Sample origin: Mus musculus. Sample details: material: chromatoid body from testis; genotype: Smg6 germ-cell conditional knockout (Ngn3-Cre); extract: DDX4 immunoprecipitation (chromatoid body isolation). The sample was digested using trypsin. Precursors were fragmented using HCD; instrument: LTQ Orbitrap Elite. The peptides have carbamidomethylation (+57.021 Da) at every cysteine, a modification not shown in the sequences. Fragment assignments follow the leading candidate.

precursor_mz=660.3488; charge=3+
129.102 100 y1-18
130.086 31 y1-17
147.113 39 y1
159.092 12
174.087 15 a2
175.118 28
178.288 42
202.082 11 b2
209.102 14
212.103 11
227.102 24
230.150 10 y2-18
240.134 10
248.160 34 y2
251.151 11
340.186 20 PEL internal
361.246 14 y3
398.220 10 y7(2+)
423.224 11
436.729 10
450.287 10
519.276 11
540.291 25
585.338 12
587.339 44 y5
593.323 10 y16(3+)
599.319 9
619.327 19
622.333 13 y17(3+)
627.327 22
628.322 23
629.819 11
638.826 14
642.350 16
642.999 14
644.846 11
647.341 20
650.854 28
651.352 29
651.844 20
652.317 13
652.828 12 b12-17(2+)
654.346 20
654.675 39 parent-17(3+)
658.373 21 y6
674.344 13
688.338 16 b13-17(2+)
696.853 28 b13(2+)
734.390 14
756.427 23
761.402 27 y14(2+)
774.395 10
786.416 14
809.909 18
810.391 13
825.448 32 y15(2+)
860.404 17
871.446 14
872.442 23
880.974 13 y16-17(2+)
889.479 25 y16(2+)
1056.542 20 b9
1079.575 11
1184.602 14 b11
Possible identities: {"NSQKVDRLDGAHAPELTK": 0.99}
Molecular formula: C83H139N27O29 | Theoretical neutral mass: 1978.0232 Da | Mass error: +0.7 ppm | Intensity explained: 47% | Taxon: Mus musculus | Measured neutral mass: 1978.025 Da | Order not fixed by the main ion series: V5-D9, G10-A11, P14-E15